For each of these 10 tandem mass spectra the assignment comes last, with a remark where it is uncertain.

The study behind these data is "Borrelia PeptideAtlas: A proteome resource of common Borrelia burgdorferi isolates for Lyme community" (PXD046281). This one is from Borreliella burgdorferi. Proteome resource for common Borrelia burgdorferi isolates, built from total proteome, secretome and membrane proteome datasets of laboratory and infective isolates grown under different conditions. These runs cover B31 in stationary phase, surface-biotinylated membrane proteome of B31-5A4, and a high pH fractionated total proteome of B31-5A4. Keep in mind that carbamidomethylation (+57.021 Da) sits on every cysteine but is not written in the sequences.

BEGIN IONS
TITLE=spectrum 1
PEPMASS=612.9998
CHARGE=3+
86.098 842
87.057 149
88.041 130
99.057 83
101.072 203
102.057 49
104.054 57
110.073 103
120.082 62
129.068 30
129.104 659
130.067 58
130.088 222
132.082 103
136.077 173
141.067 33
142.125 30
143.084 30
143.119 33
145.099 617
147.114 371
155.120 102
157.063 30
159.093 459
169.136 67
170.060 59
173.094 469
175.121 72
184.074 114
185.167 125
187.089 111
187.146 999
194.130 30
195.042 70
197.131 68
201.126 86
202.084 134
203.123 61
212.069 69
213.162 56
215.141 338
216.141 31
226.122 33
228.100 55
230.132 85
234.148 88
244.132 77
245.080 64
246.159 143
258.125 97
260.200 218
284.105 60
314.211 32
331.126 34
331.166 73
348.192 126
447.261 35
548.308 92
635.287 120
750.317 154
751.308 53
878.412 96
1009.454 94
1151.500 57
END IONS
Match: no confident match

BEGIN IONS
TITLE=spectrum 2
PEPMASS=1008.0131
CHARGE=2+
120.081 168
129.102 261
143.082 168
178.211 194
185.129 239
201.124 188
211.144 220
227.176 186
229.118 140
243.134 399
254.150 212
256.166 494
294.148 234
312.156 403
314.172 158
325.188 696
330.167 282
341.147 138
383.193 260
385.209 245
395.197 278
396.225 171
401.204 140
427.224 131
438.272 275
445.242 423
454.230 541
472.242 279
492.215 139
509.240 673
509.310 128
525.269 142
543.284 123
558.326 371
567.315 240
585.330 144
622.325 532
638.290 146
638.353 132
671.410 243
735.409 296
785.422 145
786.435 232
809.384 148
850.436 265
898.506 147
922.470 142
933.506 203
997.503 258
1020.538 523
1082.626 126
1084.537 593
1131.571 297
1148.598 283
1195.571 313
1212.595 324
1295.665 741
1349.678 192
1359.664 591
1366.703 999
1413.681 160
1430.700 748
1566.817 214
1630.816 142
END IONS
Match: AALESIAFQSFDILNTM(ox)K (prob. 99%)
Modified residues: oxidation on M17; Mass error: +1.7 ppm; Share of listed intensity explained: 79%; Bond coverage: 15 of 17
Peaks accounted for: 294.15 (y2); 395.20 (y3); 509.24 (y4); 622.33 (y5); 735.41 (y6); 850.44 (y7); 997.50 (y8); 1084.54 (y9); 1212.60 (y10); 1359.66 (y11); 1430.70 (y12); 1630.82 (y14); 143.08 (b2); 256.17 (b3); 385.21 (b4); 472.24 (b5); 585.33 (b6); 129.10 (y1-H2O); 445.24 (y4-CH4SO); 492.22 (y4-NH3); 558.33 (y5-CH4SO); 671.41 (y6-CH4SO); 786.44 (y7-CH4SO); 933.51 (y8-CH4SO); 1020.54 (y9-CH4SO); 1148.60 (y10-CH4SO); 1195.57 (y10-NH3); 1295.67 (y11-CH4SO); 1366.70 (y12-CH4SO); 1413.68 (y12-NH3); 1566.82 (y14-CH4SO); 454.23 (b5-H2O); 567.32 (b6-H2O); 638.35 (b7-H2O); 785.42 (b8-H2O); 185.13 (internal-AL); 201.12 (internal-SI); 227.18 (internal-IL); 229.12 (internal-DI); 243.13 (internal-LE); 312.16 (internal-LES-H2O); 314.17 (internal-ALE); 330.17 (internal-LES); 401.20 (internal-ALES); 120.08 (F immonium)

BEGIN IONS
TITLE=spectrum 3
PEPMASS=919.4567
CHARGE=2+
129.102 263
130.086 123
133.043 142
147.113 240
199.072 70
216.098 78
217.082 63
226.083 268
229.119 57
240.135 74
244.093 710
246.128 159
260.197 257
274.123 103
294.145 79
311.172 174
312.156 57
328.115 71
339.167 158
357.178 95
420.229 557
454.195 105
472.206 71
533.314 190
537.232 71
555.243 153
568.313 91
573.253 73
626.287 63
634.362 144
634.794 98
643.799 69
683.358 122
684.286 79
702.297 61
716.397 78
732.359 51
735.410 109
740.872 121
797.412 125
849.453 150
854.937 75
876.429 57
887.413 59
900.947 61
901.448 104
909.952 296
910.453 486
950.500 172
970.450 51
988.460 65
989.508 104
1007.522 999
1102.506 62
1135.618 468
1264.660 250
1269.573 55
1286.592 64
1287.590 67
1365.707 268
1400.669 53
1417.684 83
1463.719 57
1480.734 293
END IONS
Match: ENIDTEKGTNTTLCIK via the M+1 peak (prob. 99%)
Modified residues: only the fixed ones; Share of listed intensity explained: 89%; Bond coverage: 14 of 15
Peaks accounted for: 147.11 (y1); 260.20 (y2); 420.23 (y3); 533.31 (y4); 634.36 (y5); 735.41 (y6); 849.45 (y7); 950.50 (y8); 1007.52 (y9); 1135.62 (y10); 568.31 (y10^2); 1264.66 (y11); 1365.71 (y12); 683.36 (y12^2); 1480.73 (y13); 740.87 (y13^2); 797.41 (y14^2); 244.09 (b2); 357.18 (b3); 472.21 (b4); 573.25 (b5); 702.30 (b6); 887.41 (b8); 988.46 (b9); 1102.51 (b10); 1417.68 (b13); 129.10 (y1-H2O); 130.09 (y1-NH3); 989.51 (y9-H2O); 1463.72 (y13-NH3); 732.36 (y13-NH3^2); 226.08 (b2-H2O); 339.17 (b3-H2O); 454.20 (b4-H2O); 555.24 (b5-H2O); 684.29 (b6-H2O); 970.45 (b9-H2O); 1286.59 (b12-H2O); 643.80 (b12-H2O^2); 1400.67 (b13-NH3); 216.10 (a2); 909.95 (precursor-H2O^2); 199.07 (internal-DT-H2O); 217.08 (internal-DT); 229.12 (internal-ID); 246.13 (internal-LC-CO); 274.12 (internal-LC); 133.04 (C(cam) immonium); 910.45 (precursor-H2O^2 isotope); 1287.59 (b12-H2O isotope)

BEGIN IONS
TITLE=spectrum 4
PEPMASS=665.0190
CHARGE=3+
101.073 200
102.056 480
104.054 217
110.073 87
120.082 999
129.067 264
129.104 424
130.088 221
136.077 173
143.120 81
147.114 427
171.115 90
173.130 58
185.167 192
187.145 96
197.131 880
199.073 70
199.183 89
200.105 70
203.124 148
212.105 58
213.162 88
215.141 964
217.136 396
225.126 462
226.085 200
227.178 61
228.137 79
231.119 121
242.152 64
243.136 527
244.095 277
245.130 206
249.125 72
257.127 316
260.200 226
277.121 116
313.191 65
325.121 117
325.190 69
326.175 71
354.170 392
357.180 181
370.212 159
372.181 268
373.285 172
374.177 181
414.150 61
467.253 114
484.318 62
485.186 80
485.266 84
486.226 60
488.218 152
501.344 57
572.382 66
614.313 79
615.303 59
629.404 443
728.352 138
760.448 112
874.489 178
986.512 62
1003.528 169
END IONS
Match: unidentified

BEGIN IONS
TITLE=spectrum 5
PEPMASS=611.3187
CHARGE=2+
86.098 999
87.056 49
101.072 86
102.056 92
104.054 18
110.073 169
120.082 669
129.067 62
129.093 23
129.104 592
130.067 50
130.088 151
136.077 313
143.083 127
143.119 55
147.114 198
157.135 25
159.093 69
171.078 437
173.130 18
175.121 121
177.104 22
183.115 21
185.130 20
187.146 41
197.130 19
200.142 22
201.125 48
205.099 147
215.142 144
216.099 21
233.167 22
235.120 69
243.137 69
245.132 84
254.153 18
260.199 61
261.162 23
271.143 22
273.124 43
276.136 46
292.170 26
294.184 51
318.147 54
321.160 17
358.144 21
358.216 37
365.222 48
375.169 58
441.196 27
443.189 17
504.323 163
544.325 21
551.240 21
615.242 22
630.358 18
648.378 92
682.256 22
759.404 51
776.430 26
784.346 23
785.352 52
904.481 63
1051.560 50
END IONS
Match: unknown

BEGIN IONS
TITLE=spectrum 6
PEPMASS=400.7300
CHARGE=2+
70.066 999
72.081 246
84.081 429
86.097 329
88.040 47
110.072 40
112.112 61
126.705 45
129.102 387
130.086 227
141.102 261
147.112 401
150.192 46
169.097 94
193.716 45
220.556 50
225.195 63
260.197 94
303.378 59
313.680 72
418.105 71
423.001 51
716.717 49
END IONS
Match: unassigned

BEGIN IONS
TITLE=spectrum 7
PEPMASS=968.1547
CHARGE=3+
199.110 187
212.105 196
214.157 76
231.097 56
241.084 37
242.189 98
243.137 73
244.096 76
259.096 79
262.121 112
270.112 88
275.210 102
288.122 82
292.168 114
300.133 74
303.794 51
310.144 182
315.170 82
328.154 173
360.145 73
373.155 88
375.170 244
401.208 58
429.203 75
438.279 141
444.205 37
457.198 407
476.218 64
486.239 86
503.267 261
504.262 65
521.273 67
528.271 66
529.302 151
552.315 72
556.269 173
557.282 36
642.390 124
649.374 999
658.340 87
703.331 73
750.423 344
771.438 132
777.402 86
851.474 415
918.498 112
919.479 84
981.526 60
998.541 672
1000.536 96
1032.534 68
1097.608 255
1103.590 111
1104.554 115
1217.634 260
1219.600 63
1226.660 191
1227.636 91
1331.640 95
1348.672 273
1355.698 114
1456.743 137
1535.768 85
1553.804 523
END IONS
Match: IKGTEIEFNANMPTEEVFTTPNYKK via the M+1 peak (prob. 90%)
Modified residues: none; Share of listed intensity explained: 87%; Bond coverage: 20 of 24
Peaks accounted for: 275.21 (y2); 438.28 (y3); 552.32 (y4); 649.37 (y5); 750.42 (y6); 851.47 (y7); 998.54 (y8); 1097.61 (y9); 1226.66 (y10); 1355.70 (y11); 1456.74 (y12); 1553.80 (y13); 777.40 (y13^2); 242.19 (b2); 529.30 (b5); 642.39 (b6); 771.44 (b7); 918.50 (b8); 1032.53 (b9); 1103.59 (b10); 1217.63 (b11); 1348.67 (b12); 981.53 (y8-NH3); 1535.77 (y13-H2O); 1331.64 (b12-NH3); 199.11 (internal-PT); 212.11 (internal-PN); 231.10 (internal-TE); 241.08 (internal-EE-H2O); 243.14 (internal-EI); 259.10 (internal-EE); 262.12 (internal-FN); 270.11 (internal-GTE-H2O); 288.12 (internal-GTE); 292.17 (internal-YK); 300.13 (internal-NAN); 310.14 (internal-PTE-H2O); 328.15 (internal-PTE); 360.15 (internal-TEE); 375.17 (internal-PNY); 401.21 (internal-GTEI); 457.20 (internal-PTEE); 476.22 (internal-TPNY); 503.27 (internal-PNYK); 556.27 (internal-PTEEV); 703.33 (internal-PTEEVF); 504.26 (internal-PNYK isotope); 557.28 (internal-PTEEV isotope)

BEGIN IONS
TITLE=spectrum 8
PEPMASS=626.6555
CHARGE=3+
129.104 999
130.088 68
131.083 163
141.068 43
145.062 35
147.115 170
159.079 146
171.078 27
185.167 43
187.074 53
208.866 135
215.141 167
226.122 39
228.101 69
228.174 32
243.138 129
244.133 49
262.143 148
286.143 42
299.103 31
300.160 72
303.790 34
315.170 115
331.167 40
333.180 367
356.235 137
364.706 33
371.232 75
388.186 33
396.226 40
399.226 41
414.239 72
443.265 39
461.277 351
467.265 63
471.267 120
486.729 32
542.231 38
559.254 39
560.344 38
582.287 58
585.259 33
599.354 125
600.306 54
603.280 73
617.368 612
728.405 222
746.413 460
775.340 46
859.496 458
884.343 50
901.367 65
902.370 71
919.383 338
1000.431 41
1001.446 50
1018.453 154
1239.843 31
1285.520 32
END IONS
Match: GTSDKNN(deam)GSGVLEGVKADK via the M+1 peak (prob. 95%)
Modified residues: deamidation on N7; Share of listed intensity explained: 88%; Bond coverage: 12 of 18
Peaks accounted for: 147.12 (y1); 262.14 (y2); 333.18 (y3); 461.28 (y4); 560.34 (y5); 617.37 (y6); 746.41 (y7); 859.50 (y8); 159.08 (b2); 603.28 (b6); 775.34 (b8); 919.38 (b10); 1018.45 (b11); 129.10 (y1-H2O); 130.09 (y1-NH3); 244.13 (y2-H2O); 315.17 (y3-H2O); 443.27 (y4-H2O); 599.35 (y6-H2O); 728.41 (y7-H2O); 364.71 (y7-H2O^2); 471.27 (y9-NH3^2); 141.07 (b2-H2O); 228.10 (b3-H2O); 901.37 (b10-H2O); 902.37 (b10-NH3); 1000.43 (b11-H2O); 131.08 (a2); 145.06 (internal-GS); 187.07 (internal-EG); 215.14 (internal-LE-CO); 228.17 (internal-VK); 243.14 (internal-LE); 286.14 (internal-EGV); 300.16 (internal-LEG); 331.17 (internal-SDK); 356.24 (internal-GVKA); 399.23 (internal-GVLE); 414.24 (internal-EGVK); 1001.45 (b11-H2O isotope)

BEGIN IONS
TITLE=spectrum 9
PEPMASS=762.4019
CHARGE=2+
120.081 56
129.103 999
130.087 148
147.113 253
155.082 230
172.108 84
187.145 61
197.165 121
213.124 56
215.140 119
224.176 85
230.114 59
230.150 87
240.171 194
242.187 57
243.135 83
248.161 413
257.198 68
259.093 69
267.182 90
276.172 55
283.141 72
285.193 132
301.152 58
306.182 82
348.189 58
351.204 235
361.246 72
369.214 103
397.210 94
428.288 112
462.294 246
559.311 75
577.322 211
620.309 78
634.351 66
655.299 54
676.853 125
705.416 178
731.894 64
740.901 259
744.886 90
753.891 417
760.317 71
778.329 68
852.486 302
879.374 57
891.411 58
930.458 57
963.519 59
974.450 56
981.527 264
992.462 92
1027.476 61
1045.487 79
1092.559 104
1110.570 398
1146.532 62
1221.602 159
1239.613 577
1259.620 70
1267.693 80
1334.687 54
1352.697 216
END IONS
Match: unidentified

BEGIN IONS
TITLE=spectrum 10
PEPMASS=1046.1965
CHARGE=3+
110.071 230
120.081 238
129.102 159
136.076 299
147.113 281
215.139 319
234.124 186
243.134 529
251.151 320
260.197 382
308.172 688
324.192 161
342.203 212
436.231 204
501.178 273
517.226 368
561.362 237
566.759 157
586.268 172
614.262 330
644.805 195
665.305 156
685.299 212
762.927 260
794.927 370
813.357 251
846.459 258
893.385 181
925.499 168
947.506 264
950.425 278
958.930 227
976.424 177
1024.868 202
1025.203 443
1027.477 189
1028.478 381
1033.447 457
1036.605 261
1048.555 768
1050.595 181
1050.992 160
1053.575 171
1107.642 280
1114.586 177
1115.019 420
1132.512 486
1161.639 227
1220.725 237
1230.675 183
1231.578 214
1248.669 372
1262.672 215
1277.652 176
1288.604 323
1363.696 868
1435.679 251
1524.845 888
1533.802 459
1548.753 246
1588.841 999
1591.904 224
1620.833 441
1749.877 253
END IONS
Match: M(ox)SEHLAQYGVVGFLPTLYPRPIDEM(ox)IK (prob. 98%)
Modified residues: oxidation on M1 and oxidation on M25; Mass error: -3.1 ppm; Share of listed intensity explained: 47%; Bond coverage: 15 of 26
Peaks accounted for: 147.11 (y1); 260.20 (y2); 1114.59 (y9); 1277.65 (y10); 1588.84 (y13); 794.93 (y13^2); 501.18 (b4); 614.26 (b5); 685.30 (b6); 813.36 (b7); 976.42 (b8); 1033.45 (b9); 517.23 (b9^2); 1132.51 (b10); 566.76 (b10^2); 1231.58 (b11); 1288.60 (b12); 644.81 (b12^2); 1435.68 (b13); 1548.75 (b14); 129.10 (y1-H2O); 1050.60 (y9-CH4SO); 1524.85 (y13-CH4SO); 762.93 (y13-CH4SO^2); 586.27 (a5); 1024.87 (precursor-CH4SO^3); 110.07 (H immonium); 120.08 (F immonium); 136.08 (Y immonium); 1025.20 (precursor-CH4SO^3 isotope)